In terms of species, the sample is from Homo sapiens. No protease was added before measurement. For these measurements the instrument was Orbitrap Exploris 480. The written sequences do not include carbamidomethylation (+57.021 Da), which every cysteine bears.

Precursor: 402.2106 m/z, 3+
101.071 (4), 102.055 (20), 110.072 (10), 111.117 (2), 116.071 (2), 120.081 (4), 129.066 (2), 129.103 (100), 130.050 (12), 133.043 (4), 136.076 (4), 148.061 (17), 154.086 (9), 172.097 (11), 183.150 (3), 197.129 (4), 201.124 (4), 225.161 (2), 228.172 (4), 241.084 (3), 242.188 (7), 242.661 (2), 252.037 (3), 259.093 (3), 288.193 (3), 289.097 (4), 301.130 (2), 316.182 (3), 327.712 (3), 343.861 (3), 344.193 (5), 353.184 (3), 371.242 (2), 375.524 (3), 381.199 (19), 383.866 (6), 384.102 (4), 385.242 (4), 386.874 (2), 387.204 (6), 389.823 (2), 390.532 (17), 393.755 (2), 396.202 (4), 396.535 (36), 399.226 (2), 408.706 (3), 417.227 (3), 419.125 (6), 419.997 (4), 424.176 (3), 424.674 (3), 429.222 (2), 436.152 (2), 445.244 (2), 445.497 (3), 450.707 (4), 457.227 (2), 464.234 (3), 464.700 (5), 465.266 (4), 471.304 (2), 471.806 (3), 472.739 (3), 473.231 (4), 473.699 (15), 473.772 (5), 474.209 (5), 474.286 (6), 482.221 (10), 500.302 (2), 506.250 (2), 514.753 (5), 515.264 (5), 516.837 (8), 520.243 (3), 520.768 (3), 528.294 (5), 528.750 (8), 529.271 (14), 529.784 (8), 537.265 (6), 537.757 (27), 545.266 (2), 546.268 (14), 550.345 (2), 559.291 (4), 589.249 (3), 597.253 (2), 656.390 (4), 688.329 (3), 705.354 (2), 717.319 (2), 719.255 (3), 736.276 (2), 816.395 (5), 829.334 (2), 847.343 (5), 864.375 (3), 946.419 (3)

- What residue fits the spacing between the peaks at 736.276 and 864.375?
  Peak-to-peak difference 128.099; matches lysine (K), residue mass 128.095.

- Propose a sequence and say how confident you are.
  LKVKYHCQE 0.99

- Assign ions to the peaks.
  101.071	immonium Q
102.055	immonium E
110.072	immonium H
130.050	y1-18
133.043	immonium C(cam)
136.076	immonium Y
148.061	y1
225.161	b2-17
242.188	b2
259.093	y2-17
385.242	b6^2
396.202	prec-18^3
396.535	prec-17^3
419.125	y3-17
424.176	y6-17^2
424.674	y6-17^2 isotope
436.152	y3
482.221	y7^2
520.768	b8-17^2
528.294	int VKYH
537.265	y8-18^2
537.757	y8-17^2
546.268	y8^2
719.255	y5-17
736.276	y5
847.343	y6-17
864.375	y6
946.419	y7-17

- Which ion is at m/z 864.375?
  For m/z 864.375, the assignment is y6: the last 6 residues (KYHCQE), charge 1+.

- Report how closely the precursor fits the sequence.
  Since the calculated m/z is 402.2096, the error works out to +2.4 ppm.